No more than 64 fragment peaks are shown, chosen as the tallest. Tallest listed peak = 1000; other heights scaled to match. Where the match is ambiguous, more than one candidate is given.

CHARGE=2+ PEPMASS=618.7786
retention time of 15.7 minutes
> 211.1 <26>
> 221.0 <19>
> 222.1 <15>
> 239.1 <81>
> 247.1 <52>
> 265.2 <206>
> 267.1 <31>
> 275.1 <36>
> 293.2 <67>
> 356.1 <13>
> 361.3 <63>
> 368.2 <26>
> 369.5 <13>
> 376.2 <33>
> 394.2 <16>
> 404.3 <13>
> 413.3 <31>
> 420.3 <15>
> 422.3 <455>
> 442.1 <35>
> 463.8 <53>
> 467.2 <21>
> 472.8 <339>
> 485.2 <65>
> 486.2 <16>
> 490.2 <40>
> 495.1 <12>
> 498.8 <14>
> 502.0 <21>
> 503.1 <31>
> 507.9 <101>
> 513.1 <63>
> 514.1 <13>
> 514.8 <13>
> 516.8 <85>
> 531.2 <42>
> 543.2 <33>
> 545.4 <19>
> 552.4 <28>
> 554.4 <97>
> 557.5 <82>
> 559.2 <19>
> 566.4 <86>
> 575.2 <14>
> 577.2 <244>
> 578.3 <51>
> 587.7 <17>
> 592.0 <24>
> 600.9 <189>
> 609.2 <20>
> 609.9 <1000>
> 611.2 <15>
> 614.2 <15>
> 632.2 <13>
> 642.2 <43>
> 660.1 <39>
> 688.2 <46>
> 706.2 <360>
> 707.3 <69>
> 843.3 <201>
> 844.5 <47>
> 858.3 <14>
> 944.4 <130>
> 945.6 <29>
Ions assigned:
* 361.3 = y3
* 490.2 = y4
* 577.2 = y5
* 706.2 = y6
* 843.3 = y7
* 422.3 = y7^2
* 944.4 = y8
* 472.8 = y8^2
* 554.4 = y9^2
* 293.2 = b2
* 531.2 = b4
* 660.1 = b5
* 516.8 = b8^2
* 566.4 = b9^2
* 688.2 = y6-18
* 275.1 = b2-18
* 376.2 = b3-18
* 513.1 = b4-18
* 642.2 = b5-18
* 507.9 = b8-18^2
* 265.2 = a2
* 503.1 = a4
* 609.9 = prec-18^2
* 514.1 = b4-18 isotope
* 578.3 = y5 isotope
* 707.3 = y6 isotope
* 844.5 = y7 isotope
* 945.6 = y8 isotope
Possible peptides:
* EYTHESERVS 0.99
PTMs: none | Elemental formula: C51H77N15O21 | Intensity explained: 78% | Bond coverage: 9 of 9 | Protein: Putative sodium/proton-dependent alanine carrier protein YrbD (yrbD, O32060) | Position in protein: 475-484 | Taxon: Bacillus subtilis | Observed mass: 1235.543 Da | Order not fixed by the main ion series: none

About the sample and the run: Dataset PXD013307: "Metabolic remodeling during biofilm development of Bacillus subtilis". Material from Bacillus subtilis subsp. subtilis NCIB 3610 = ATCC 6051 = DSM 10 was analysed. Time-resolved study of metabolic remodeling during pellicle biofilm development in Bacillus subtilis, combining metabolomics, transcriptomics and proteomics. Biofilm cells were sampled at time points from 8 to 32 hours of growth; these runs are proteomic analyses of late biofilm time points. The sample: strain: NCIB 3610; material: pellicle biofilm cells; time: 32 h. The protein sample was treated with trypsin for digestion. Fragmentation method: HCD. MS2 resolution: low (0.5 m/z tolerance).